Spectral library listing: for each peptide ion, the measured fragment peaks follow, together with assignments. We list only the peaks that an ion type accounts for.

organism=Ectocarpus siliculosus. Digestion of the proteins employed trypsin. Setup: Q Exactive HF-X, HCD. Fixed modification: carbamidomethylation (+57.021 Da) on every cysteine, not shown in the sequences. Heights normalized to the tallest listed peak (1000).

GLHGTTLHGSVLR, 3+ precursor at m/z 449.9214
110.0718; 1000 = immonium H
143.1181; 258 = a2
158.0924; 71 = y1-NH3
171.1129; 48 = b2
175.1193; 399 = y1
288.2035; 42 = y2
290.1611; 95 = b3-H2O
308.1712; 79 = b3
334.6960; 310 = y6 2+
393.2200; 330 = y11 3+
474.3052; 65 = y4
520.7962; 117 = y10 2+
531.3264; 526 = y5
549.2778; 52 = b6-H2O
589.3262; 90 = y11 2+
662.3620; 52 = b7-H2O
668.3851; 156 = y6
Reliability: 0.99

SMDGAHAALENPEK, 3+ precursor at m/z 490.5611
102.0554; 129 = immonium E
104.0535; 214 = immonium M
110.0717; 743 = immonium H
129.1026; 648 = y1-H2O
130.0864; 331 = y1-NH3
147.1129; 455 = y1
191.0849; 1000 = a2
219.0795; 181 = b2
258.1448; 204 = y2-H2O
276.1554; 272 = y2
373.2080; 379 = y3
381.1515; 229 = int. DGAH
504.7594; 259 = y9 2+
568.7890; 206 = y11 2+
626.3018; 592 = y12 2+
800.4164; 286 = y7
871.4496; 308 = y8
Reliability: 0.99

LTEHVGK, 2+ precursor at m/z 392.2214
72.0815; 65 = immonium V
84.0450; 32 = immonium E-H2O
84.0815; 145 = immonium K-NH3
86.0972; 1000 = immonium L/I
102.0555; 42 = immonium E
110.0718; 92 = immonium H
129.1026; 269 = y1-H2O
130.0869; 67 = y1-NH3
147.1127; 114 = y1
187.1446; 181 = a2
197.1294; 61 = b2-H2O
204.1343; 108 = y2
215.1394; 118 = b2
303.2036; 87 = y3
335.6792; 87 = y6 2+
366.1794; 59 = int. EHV
368.1571; 119 = int. TEH
440.2615; 173 = y4
467.2242; 76 = int. TEHV
551.2932; 50 = y5-H2O
569.3043; 107 = y5
670.3514; 175 = y6
Reliability: 0.99

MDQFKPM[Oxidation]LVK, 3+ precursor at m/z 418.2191
88.0399; 155 = immonium D
101.0712; 139 = immonium Q
104.0532; 768 = immonium M
120.0811; 671 = immonium F
129.1023; 1000 = y1-H2O
130.0864; 304 = y1-NH3
147.1128; 426 = y1
219.0802; 111 = a2
246.1805; 77 = y2
247.0740; 122 = b2
495.2782; 175 = y8-NH3 2+
506.3052; 69 = y4
529.3079; 95 = y9-CH4SO 2+
539.3572; 194 = y5-CH4SO
561.3046; 122 = y9 2+
603.3532; 280 = y5
Reliability: 0.99

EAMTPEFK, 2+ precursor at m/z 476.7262
70.0658; 442 = immonium P
74.0607; 182 = immonium T
84.0451; 165 = immonium E-H2O
84.0814; 463 = immonium K-NH3
102.0553; 265 = a1
104.0532; 937 = immonium M
120.0811; 699 = immonium F
129.1024; 775 = y1-H2O
130.0865; 357 = y1-NH3
147.1127; 671 = y1
173.0921; 456 = a2
183.0763; 254 = b2-H2O
201.0873; 241 = b2
294.1812; 706 = y2
314.1165; 347 = b3-H2O
374.1714; 160 = int. PEF
415.1628; 181 = b4-H2O
520.2766; 1000 = y4
621.3215; 252 = y5
Reliability: 0.99